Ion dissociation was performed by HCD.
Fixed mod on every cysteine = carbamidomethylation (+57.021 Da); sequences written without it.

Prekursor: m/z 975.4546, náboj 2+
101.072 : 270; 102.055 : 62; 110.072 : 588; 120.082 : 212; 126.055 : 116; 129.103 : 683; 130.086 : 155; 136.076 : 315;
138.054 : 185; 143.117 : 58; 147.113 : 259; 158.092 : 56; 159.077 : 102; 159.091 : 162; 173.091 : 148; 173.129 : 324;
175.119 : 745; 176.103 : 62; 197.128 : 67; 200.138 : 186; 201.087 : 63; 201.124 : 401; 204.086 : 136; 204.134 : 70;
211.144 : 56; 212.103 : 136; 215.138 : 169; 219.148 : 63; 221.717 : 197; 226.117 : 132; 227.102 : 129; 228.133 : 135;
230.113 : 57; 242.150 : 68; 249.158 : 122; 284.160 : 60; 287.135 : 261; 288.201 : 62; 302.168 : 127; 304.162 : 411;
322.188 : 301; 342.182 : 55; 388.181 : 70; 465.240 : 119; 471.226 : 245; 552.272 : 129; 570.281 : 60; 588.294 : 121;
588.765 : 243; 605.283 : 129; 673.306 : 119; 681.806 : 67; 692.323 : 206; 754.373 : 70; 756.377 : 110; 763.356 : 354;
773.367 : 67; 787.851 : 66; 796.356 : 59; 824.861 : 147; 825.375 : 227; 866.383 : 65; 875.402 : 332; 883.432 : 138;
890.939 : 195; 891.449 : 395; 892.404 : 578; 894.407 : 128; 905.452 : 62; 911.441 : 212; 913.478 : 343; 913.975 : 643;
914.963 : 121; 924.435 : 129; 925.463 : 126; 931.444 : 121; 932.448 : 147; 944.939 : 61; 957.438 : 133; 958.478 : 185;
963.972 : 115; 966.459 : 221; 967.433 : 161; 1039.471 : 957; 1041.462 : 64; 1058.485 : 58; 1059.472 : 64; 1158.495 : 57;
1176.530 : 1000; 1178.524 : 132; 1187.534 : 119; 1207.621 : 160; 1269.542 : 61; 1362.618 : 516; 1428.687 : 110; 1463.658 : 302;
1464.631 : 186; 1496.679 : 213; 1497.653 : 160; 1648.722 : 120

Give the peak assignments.
101.072 (Q immonium), 102.055 (E immonium), 110.072 (H immonium), 120.082 (F immonium), 158.092 (y1-NH3), 159.077 (internal TG), 159.091 (W immonium), 173.091 (internal TA), 173.129 (a2), 175.119 (y1), 197.128 (internal LT-H2O), 201.087 (internal EA), 201.124 (b2), 212.103 (internal QT-H2O), 215.138 (internal LT), 230.113 (internal QT), 284.160 (b3-H2O), 287.135 (y2-NH3), 302.168 (b3), 304.162 (y2), 388.181 (internal TGQT), 570.281 (b6-H2O), 588.294 (b6), 588.765 (y10 2+), 605.283 (y5), 673.306 (b12 2+), 681.806 (y11 2+), 692.323 (y6), 756.377 (b7-H2O), 763.356 (y7), 787.851 (y13-NH3 2+), 796.356 (y13 2+), 824.861 (y14 2+), 866.383 (y15-H2O 2+), 875.402 (y15 2+), 892.404 (y8), 894.407 (b8-NH3), 911.441 (b8), 966.459 (parent-H2O 2+), 1039.471 (y9), 1041.462 (b9-NH3), 1058.485 (b9), 1158.495 (y10-H2O), 1176.530 (y10), 1187.534 (b10), 1362.618 (y11), 1463.658 (y12), 1648.722 (y14)

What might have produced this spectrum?
SLTGQTWHFEASTAEER, very strong